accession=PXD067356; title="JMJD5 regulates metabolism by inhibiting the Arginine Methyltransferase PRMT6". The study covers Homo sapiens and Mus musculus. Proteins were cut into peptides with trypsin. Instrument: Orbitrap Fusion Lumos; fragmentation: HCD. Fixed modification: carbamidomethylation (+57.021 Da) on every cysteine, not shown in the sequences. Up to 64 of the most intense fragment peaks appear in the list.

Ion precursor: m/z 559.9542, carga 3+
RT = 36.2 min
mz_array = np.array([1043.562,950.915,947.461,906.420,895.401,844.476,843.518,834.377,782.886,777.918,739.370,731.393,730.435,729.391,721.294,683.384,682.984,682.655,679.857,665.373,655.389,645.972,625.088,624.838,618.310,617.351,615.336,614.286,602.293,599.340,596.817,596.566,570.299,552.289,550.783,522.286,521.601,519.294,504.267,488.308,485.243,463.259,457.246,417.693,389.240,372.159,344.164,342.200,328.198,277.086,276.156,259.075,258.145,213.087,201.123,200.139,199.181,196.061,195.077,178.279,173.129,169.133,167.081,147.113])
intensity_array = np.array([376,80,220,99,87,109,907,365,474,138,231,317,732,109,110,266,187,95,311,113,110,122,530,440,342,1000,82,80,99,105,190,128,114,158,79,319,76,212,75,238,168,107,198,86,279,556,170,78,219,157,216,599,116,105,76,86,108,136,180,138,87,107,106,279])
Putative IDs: {"LSTRCTDLLNDLEK": "near certain"}
Molecular formula: C69H120N20O26S
Matched intensity: 21%
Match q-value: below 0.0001
From protein: Centlein (CNTLN, Q9NXG0)
Neutral mass: 1676.841 Da
Order taken from the database: T3-D7, L9-N10
Annotation:
782.89,y13 2+
834.38,b7
731.39,y6
147.11,y1
389.24,y3
739.37,y12 2+
947.46,b8
276.16,y2
258.15,y2-H2O
844.48,y7
173.13,a2
417.69,b7 2+
342.20,int(DLL)
201.12,b2
504.27,y4